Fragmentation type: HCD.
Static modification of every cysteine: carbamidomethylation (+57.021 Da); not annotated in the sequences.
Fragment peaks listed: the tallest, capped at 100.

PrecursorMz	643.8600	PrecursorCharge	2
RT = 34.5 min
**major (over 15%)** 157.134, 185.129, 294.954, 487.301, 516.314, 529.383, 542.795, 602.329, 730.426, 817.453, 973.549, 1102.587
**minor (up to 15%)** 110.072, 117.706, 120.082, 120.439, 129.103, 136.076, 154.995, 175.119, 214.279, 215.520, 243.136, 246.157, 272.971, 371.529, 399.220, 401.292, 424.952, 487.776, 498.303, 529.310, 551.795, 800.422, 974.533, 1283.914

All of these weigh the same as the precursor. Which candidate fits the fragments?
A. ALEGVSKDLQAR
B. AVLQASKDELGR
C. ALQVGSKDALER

Best fit: A
Matched b and y ions stand at 11 for A, 1 for B and 6 for C.

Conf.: confident, 99%
Matched peaks:
175.12 → y1 +R
246.16 → y2 +A
487.30 → y4 +LQ
602.33 → y5 +D
730.43 → y6 +K
817.45 → y7 +S
973.55 → y9 +GV
1102.59 → y10 +E
551.80 → y10++
185.13 → b2 +AL
800.42 → b8
542.80 → y10-H2O++
157.13 → a2
243.14 → LE internal